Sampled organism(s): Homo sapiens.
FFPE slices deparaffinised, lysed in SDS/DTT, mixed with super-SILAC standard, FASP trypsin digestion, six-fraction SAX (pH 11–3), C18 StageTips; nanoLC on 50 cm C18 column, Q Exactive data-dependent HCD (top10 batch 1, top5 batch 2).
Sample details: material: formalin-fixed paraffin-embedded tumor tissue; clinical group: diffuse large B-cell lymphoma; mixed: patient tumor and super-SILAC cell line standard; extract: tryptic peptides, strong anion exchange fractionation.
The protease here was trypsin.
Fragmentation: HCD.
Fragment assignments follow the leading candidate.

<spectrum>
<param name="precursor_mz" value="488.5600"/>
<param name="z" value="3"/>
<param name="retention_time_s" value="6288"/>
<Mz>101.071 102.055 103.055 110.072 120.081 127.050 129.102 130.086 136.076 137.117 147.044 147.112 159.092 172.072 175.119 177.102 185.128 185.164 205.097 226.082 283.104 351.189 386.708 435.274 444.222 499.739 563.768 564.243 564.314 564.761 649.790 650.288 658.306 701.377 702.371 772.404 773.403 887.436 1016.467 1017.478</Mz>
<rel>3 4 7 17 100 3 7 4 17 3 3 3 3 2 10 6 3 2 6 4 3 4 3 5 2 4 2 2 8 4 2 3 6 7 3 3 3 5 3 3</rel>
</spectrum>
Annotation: {"imm Q": 101.071, "imm E": 102.055, "imm H": 110.072, "imm F": 120.081, "GN internal": 172.072, "y1": 175.119, "a2": 177.102, "b2": 205.097, "y5^2": 351.189, "y6^2": 386.708, "y3": 435.274, "y7^2": 444.222, "y8-H2O^2": 499.739, "y9-H2O^2": 563.768, "y4": 564.314, "y11-NH3^2": 649.790, "y11-NH3^2 iso1": 650.288, "y11^2": 658.306, "y5": 701.377, "y6": 772.404, "y6 iso1": 773.403, "y7": 887.436, "y8": 1016.467, "y8 iso1": 1017.478}
Ranked matches:
- FGNQEDAHEFLR with an M+1 precursor, 85%
Mods: none | Elemental formula: C64H91N19O21 | Calculated monoisotopic mass: 1461.6637 Da | Matched intensity: 75% | Bond coverage: 9 of 11 | Protein: Ubiquitin carboxyl-terminal hydrolase 36 (USP36, Q9P275) | Organism: Homo sapiens | Measured neutral mass: 1462.658 Da (M+1 peak) | Order not fixed by the main ion series: N3-Q4, F10-L11